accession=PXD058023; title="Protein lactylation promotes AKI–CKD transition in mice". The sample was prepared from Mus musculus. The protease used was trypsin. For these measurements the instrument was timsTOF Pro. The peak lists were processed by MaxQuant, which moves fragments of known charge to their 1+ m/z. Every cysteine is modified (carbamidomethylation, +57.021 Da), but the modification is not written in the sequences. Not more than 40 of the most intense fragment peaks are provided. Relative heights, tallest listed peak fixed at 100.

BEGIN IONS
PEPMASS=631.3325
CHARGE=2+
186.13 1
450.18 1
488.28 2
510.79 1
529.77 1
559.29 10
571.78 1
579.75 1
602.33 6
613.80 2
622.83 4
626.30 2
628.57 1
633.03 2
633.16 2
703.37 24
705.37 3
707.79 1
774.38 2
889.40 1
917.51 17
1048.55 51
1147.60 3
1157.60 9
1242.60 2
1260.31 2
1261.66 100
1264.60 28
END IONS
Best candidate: NVMK[hydroxyisobutyryl]TNDVVR, probability 90%
Chemical formula: C52H92N16O18S; Precursor mass error: +0.7 ppm; Cleavages seen: 7 of 9; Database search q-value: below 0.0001; Source protein: 26S proteasome non-ATPase regulatory subunit 5 (Psmd5, Q8BJY1); Protein positions: 173-182; Taxon: Mus musculus; Observed mass: 1260.650 Da; Residues the ladder does not order: V8-R10
Explained peaks:
m/z 186.13: a2
m/z 488.28: y4
m/z 559.29: b4
m/z 602.33: y5
m/z 622.83: parent-NH3^2
m/z 703.37: y6
m/z 774.38: b6
m/z 889.40: b7
m/z 917.51: y7
m/z 1048.55: y8
m/z 1147.60: y9
m/z 1261.66: parent